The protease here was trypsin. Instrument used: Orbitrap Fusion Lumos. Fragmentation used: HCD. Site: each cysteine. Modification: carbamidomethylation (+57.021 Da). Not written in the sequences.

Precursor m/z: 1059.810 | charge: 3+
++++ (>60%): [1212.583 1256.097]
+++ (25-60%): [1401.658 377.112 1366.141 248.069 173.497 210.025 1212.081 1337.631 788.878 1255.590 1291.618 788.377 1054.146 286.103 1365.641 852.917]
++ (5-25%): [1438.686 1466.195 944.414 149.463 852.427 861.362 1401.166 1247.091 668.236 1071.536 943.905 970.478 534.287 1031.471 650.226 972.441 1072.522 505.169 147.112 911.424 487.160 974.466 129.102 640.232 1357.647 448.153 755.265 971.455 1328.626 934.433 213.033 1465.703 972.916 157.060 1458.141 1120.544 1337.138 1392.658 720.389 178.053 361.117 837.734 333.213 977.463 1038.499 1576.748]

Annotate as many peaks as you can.
y1-H2O 129.102
y1 147.112
b2 248.069
y3 333.213
internal-CEA 361.117
b3 377.112
b4 448.153
b5-H2O 487.160
b5 505.169
y5 534.287
b6-H2O 650.226
b6 668.236
y7 720.389
b7 755.265
y14++ 788.377
y14++ iso1 788.878
y15++ 852.427
b15-H2O++ 861.362
b16++ 943.905
b16++ iso1 944.414
y9 970.478
y17++ 974.466
y18++ 1038.499
parent-NH3+++ 1054.146
y10 1071.536
y21++ 1212.081
y21++ iso1 1212.583
y22-NH3++ 1247.091
y22++ 1255.590
y22++ iso1 1256.097
y12 1291.618
y23-NH3++ 1328.626
y23++ 1337.138
y24++ 1365.641
y24++ iso1 1366.141
y25-NH3++ 1392.658
y25++ 1401.166
y25++ iso1 1401.658
y13 1438.686
y26++ 1465.703
y26++ iso1 1466.195

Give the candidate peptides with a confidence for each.
SCEAGYSPSYKEDKHFGYTSYSVSNSVK [0.99]

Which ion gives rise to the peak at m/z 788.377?
m/z 788.377 = y14++; the last 14 residues (HFGYTSYSVSNSVK), charge 2+.

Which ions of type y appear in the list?
y1, y3, y5, y7, y9, y10, y12, y13, y14, y15, y17, y18, y21, y22, y23, y24, y25 and y26.

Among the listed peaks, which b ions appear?
b2, b3, b4, b5, b6, b7 and b16.